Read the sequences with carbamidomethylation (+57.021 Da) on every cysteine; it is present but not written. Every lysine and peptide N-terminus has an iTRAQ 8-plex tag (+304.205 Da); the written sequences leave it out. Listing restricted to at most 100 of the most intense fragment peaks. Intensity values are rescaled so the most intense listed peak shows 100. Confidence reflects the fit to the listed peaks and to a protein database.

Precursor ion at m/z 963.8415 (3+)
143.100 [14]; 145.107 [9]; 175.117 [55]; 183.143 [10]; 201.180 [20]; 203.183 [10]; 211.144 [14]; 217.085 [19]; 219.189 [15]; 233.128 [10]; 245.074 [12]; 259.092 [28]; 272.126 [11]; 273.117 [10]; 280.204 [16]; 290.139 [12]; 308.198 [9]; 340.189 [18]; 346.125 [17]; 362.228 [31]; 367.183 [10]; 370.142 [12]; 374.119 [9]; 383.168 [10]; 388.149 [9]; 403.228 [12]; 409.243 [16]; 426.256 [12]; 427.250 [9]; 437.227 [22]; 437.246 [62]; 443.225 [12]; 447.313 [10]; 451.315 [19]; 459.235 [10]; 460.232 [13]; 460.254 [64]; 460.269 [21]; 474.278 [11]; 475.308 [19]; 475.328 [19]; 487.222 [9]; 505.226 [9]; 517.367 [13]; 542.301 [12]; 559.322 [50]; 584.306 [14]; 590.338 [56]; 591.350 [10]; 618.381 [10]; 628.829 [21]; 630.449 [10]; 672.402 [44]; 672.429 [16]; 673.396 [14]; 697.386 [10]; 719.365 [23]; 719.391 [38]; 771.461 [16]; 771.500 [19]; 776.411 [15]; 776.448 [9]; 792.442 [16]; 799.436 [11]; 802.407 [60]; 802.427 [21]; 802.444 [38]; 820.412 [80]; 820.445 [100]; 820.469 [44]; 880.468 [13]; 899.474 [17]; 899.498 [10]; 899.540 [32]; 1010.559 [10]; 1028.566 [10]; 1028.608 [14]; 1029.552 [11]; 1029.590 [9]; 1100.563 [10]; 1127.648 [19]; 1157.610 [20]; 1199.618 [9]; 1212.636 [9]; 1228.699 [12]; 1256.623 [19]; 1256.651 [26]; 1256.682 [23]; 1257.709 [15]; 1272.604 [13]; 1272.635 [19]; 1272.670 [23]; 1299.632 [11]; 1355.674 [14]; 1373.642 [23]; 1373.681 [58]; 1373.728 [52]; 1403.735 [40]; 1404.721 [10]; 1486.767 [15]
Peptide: GIDETPPLEFITDEEQVIVGLDR (prob. 0.99)
Theoretical neutral mass: 2888.4962 Da
Cleavages seen: 17 of 22
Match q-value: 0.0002
Order taken from the database: I2-D3, P6-E9, L21-D22
Assignments:
820.45,b5
460.25,y4
1373.68,y12
590.34,b3
175.12,y1
559.32,y5
672.40,y6
1403.74,b10
719.39,b4
899.54,y8
362.23,b1
1256.68,b9
802.43,b5-H2O
1157.61,y10
1272.64,y11
346.13,int(DET)
899.47,b6-H2O
409.24,int(TPPL)
771.46,y7
792.44,a5
1486.77,y13
584.31,int(PPLEF)
1355.67,y12-H2O
542.30,y5-NH3
403.23,y3
443.23,y4-NH3
697.39,int(PPLEFI)
1010.56,y9-H2O
1028.57,y9
273.12,y2-NH3
308.20,int(PPL)
374.12,int(DEE)

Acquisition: Organism of origin: Arachis hypogaea. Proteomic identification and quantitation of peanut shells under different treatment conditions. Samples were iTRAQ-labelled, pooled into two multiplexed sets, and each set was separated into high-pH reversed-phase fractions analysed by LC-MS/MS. The sample: run type: fraction series; material: shell; extract: high-pH reversed-phase peptide fraction; itraq channels: mixed treatment conditions. Proteins were subjected to digestion with trypsin. Instrument used: TripleTOF 5600.